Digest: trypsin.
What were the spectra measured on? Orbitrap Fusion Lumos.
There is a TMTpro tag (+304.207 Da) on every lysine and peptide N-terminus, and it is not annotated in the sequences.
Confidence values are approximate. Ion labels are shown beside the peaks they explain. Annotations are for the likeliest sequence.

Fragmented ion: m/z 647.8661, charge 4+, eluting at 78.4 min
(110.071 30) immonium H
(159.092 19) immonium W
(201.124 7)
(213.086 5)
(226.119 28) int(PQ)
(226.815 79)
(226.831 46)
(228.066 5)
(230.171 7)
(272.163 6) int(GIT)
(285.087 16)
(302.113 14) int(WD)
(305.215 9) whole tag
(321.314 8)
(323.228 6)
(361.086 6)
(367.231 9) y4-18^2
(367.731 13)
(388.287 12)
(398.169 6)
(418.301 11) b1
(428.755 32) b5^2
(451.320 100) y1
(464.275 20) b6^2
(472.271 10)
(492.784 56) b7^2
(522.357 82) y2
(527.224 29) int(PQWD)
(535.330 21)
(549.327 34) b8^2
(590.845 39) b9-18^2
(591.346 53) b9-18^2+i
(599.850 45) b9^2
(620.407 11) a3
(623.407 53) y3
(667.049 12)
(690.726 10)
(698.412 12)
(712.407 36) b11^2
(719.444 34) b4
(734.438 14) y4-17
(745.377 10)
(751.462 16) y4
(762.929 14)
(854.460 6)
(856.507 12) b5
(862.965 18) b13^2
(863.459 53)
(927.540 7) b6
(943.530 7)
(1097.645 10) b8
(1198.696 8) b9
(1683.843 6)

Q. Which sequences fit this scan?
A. {"LVMAHAGITPQWDLQTAK": 0.99}

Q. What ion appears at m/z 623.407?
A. m/z 623.407 is assigned as y3, that is, the last 3 residues (TAK), charge 1+.

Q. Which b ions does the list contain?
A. b1, b4, b5, b6, b7, b8, b9, b11 and b13.